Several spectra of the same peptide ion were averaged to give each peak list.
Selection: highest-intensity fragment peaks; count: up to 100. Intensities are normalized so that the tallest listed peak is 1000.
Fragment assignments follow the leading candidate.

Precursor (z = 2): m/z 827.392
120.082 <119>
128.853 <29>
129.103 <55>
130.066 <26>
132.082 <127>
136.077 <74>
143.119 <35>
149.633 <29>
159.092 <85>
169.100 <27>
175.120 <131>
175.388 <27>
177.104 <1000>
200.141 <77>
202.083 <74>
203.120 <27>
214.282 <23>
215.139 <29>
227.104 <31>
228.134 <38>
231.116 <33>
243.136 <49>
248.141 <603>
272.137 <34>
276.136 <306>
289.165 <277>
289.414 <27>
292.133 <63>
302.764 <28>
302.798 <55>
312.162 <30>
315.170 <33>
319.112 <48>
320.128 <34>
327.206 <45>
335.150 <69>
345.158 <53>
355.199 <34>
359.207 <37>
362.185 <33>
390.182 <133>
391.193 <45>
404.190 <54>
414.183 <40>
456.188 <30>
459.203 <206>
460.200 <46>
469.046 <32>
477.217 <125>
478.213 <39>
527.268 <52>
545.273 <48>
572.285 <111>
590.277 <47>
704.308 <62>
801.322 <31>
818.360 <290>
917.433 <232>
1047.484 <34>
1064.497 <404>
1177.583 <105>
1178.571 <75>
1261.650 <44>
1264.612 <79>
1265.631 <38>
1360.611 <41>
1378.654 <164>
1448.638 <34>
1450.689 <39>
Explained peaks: y1+ (175.120), y2+ (289.165), y3+ (404.190), y5+ (704.308), y6+ (818.360), y7+ (917.433), y7++ (459.203), y9+ (1177.583), y10+ (1264.612), y11+ (1378.654), b2+ (276.136), b3+ (390.182), b4+ (477.217), b9+ (1064.497), y2-NH3+ (272.137), y6-NH3+ (801.322), y11-H2O+ (1360.611), b4-NH3+ (460.200), b5-H2O+ (572.285), b9-NH3+ (1047.484), a1+ (177.104), a2+ (248.141), a3+ (362.185), internal NS (202.083), internal NSL (315.170), immonium F (120.082), immonium W (159.092), b4+ iso1 (478.213), y9+ iso1 (1178.571), y10+ iso1 (1265.631)
Leading candidate: (cam)-FANSLFVNNWDNR (prob. 0.99)
Modifications: carbamidomethylation on the N-terminus | Calculated mass: 1652.7696 Da | Share of listed intensity explained: 75% | From protein: Glucose-6-phosphate 1-dehydrogenase (zwf, P0AC53) | Position in protein: 192-204 | Taxon: Escherichia coli

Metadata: Sample origin: Escherichia coli. Fragmentation method: HCD.